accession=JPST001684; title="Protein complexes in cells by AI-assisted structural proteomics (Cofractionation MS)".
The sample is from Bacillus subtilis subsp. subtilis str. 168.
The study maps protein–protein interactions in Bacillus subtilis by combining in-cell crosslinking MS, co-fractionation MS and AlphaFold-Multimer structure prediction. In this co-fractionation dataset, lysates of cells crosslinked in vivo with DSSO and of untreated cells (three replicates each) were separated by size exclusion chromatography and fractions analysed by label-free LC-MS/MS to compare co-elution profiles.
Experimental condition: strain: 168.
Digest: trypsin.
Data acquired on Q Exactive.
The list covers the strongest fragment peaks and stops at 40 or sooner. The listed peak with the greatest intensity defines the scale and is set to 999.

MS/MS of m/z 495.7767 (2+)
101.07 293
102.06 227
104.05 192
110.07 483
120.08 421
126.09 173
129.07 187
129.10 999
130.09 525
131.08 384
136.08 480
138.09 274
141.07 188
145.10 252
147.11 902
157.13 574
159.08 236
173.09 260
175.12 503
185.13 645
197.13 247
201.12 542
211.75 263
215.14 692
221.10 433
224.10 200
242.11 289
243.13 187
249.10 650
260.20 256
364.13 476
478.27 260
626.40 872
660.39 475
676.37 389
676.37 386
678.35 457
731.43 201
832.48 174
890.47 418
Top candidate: GTTATDLALK
Certainty: 99%
Modified residues: none
Calculated mass: 989.5393 Da
Precursor error: -0.5 ppm
Backbone bonds with an ion: 5 of 9
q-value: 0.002
From protein: Aconitate hydratase A (citB, P09339)
Protein's organism: Bacillus subtilis
Termini: one end was not made by the enzyme
Assigned peaks: y1 (147.11), y2 (260.20), y6 (660.39), y7 (731.43), y8 (832.48), b2 (159.08), y1-18 (129.10), y1-17 (130.09), b2-18 (141.07), b3-18 (242.11), a2 (131.08)